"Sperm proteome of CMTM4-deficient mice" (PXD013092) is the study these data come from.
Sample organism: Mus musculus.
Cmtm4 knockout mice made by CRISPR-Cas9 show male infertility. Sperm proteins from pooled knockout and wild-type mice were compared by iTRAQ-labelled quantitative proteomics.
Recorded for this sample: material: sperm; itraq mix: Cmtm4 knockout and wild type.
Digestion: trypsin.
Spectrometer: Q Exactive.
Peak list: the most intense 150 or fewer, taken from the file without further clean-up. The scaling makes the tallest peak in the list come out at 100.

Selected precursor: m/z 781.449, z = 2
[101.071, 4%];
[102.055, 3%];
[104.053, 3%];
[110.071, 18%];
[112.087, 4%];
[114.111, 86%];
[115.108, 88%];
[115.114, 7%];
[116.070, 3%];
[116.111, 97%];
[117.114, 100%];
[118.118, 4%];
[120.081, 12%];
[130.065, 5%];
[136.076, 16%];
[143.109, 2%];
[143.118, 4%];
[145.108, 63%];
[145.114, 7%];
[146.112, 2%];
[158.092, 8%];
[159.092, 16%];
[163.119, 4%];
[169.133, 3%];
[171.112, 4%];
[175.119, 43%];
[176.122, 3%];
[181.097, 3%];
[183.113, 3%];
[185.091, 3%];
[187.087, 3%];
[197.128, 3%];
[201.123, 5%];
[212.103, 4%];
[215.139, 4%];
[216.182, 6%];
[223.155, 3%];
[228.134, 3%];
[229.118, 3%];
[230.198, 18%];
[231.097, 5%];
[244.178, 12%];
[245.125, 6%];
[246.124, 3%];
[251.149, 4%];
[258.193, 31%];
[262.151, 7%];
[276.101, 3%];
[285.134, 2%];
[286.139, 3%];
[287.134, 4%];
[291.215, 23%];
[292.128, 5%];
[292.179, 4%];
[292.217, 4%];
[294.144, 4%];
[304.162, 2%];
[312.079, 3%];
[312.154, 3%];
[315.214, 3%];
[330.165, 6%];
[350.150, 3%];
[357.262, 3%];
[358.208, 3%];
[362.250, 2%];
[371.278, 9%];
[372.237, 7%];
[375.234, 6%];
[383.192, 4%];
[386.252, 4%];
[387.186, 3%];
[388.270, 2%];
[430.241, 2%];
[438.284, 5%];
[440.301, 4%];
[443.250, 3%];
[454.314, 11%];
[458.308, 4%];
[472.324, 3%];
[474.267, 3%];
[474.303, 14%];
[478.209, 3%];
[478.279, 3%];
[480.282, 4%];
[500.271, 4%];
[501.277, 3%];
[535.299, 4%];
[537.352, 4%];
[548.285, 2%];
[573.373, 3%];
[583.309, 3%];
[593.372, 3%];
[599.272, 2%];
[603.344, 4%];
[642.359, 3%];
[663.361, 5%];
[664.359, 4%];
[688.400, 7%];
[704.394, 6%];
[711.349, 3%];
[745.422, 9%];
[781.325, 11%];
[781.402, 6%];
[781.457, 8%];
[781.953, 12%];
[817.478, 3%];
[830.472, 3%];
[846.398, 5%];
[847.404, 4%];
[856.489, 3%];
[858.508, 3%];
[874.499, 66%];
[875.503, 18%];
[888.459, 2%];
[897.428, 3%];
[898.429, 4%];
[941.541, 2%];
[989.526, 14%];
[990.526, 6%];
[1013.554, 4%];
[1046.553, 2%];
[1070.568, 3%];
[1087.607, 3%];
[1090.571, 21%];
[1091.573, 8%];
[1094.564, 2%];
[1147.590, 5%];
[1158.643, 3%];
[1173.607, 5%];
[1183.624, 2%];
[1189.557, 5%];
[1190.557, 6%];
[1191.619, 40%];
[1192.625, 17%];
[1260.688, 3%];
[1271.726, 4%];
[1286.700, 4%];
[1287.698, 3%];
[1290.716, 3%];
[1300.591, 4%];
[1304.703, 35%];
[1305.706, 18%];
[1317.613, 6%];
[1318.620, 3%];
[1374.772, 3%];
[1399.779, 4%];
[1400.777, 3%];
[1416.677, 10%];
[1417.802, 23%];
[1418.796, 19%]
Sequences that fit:
#1 [+144.1021]-ILTTDGLTEVISR [0.99]
PTMs: an iTRAQ 4-plex tag on the N-terminus
Chemical formula: C65[13C]3H120N17[15N]O23
Monoisotopic mass: 1560.8845 Da
Bonds covered: 12 of 12
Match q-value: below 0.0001
Taxon: Mus musculus
Precursor neutral mass: 1560.883 Da
Stretches of unproven order: none
Peak identities:
102.055 E immonium
112.087 R-NH3 immonium
114.111 reporter ion
115.108 reporter ion
115.114 reporter ion
116.111 reporter ion
117.114 reporter ion
118.118 reporter ion isotope
143.118 int. GL-CO
145.108 cleaved tag
146.112 cleaved tag isotope
158.092 y1-NH3
171.112 int. GL
175.119 y1
176.122 y1 isotope
183.113 int. IS-H2O
197.128 int. LT-H2O
201.123 int. IS
215.139 int. LT
229.118 int. EV
230.198 a1
231.097 int. TE
245.125 y2-NH3
258.193 b1
262.151 y2
286.139 int. DGL
312.154 int. TEV-H2O
330.165 int. TEV
358.208 y3-NH3
371.278 b2
375.234 y3
387.186 int. TDGL
443.250 int. LTEV
454.314 b3-H2O
472.324 b3
474.303 y4
573.373 b4
603.344 y5
688.400 b5
704.394 y6
745.422 b6
817.478 y7
856.489 y8-H2O
858.508 b7
874.499 y8
875.503 y8 isotope
941.541 b8-H2O
989.526 y9
990.526 y9 isotope
1090.571 y10
1091.573 y10 isotope
1173.607 y11-H2O
1191.619 y11
1192.625 y11 isotope
1286.700 y12-H2O
1287.698 y12-H2O isotope
1304.703 y12
1305.706 y12 isotope